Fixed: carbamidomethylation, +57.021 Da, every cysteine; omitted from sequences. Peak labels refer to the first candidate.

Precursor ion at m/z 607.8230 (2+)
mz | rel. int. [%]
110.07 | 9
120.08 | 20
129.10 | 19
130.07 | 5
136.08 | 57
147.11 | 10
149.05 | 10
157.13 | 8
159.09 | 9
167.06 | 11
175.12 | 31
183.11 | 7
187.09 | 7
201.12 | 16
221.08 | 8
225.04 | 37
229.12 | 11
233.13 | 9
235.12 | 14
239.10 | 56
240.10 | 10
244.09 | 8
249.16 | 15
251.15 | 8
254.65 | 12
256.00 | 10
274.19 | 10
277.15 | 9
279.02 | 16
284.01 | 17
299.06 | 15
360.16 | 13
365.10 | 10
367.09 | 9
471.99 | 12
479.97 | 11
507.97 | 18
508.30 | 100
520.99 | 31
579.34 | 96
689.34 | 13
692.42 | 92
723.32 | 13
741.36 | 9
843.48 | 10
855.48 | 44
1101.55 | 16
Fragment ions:
110.07  H immonium
136.08  Y immonium
175.12  y1
201.12  a2
229.12  b2
235.12  internal PH
249.16  internal YL-28
274.19  y2
277.15  internal YL
360.16  b3
508.30  y4
579.34  y5
689.34  b6-18
692.42  y6
855.48  y7
1101.55  y9
Likeliest peptide: LDMYLAPHVR [secure]
Modifications: none; Calculated mass: 1213.6278 Da; Intensity explained: 56%; Cleavages seen: 8 of 9; Protein match: COP9 signalosome complex subunit 1 (GPS1, Q13098); Position in protein: 354-363; Order taken from the database: P7-H8

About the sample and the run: Sample: Homo sapiens. Fragmentation: HCD.